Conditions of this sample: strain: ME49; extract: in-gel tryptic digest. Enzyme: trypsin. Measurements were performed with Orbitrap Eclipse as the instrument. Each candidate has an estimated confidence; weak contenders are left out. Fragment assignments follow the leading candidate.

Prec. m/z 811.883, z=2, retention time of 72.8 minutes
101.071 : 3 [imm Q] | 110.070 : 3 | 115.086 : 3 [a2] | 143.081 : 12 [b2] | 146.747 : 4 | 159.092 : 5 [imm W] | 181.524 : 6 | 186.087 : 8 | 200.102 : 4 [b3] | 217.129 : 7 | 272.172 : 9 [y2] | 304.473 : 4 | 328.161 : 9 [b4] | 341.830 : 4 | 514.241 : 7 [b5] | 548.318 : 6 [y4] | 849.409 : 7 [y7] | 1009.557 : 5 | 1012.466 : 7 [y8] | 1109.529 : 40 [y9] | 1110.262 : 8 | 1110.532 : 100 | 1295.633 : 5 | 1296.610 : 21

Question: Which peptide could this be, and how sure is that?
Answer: AAGQWPYGEDIYPR - firm

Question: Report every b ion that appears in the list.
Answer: b2, b3, b4 and b5.

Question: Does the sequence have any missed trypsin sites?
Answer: None.

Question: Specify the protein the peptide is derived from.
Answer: Uncharacterized protein (TGME49_201760, A0A125YUC9), residues 133 to 146.